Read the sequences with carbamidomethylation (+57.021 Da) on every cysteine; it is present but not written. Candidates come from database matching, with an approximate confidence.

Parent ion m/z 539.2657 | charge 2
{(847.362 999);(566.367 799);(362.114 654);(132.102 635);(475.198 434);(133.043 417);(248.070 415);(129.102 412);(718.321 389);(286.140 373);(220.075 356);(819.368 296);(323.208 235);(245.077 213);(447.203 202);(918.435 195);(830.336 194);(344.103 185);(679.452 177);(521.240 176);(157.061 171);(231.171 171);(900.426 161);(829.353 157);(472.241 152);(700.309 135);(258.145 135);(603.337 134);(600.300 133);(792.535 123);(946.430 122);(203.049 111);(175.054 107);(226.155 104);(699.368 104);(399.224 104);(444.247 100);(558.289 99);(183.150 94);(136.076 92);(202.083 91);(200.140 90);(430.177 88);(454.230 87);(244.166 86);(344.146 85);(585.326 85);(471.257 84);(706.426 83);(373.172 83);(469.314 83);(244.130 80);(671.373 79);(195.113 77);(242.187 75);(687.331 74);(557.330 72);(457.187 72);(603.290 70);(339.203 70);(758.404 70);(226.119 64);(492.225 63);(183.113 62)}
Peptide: CSNLKDEVL
Confidence: confident
Elemental formula: C44H76N12O17S
Precursor error: -0.3 ppm
Intensity explained: 59%
Backbone bonds with an ion: 7 of 8
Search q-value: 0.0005
From protein: Small ribosomal subunit protein uS5 (rps-2, P51403)
Precursor neutral mass: 1076.517 Da
Ion assignments: 847.362 b(7); 362.114 b(3); 132.102 y(1); 475.198 b(4); 133.043 a(1); 248.070 b(2); 718.321 b(6); 220.075 a(2); 819.368 a(7); 245.077 internal-DE; 447.203 a(4); 918.435 a(8); 830.336 b(7)-17; 344.103 b(3)-18; 231.171 y(2); 829.353 b(7)-18; 472.241 internal-KDEV; 700.309 b(6)-18; 603.337 y(5); 946.430 b(8); 202.083 internal-SN; 344.146 internal-DEV; 585.326 y(5)-18; 471.257 internal-NLKD; 373.172 internal-KDE; 244.130 internal-KD; 242.187 internal-LK; 457.187 b(4)-18; 603.290 b(5)

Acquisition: Sample from Caenorhabditis elegans. Sample conditions: strain: syp-4::ha(ie29); gfp::cosa-1(meIs8); genotype: HA-tagged SYP-4, GFP-tagged COSA-1; material: meiotic nuclei from germline; time: young adult (48 hours after L1); medium: peptone-enriched nematode growth medium with E. coli OP50; treatment: bait: anti-HA antibody (SYP-4::HA); extract: anti-HA immunoprecipitation, in-gel digestion. enzyme=chymotrypsin.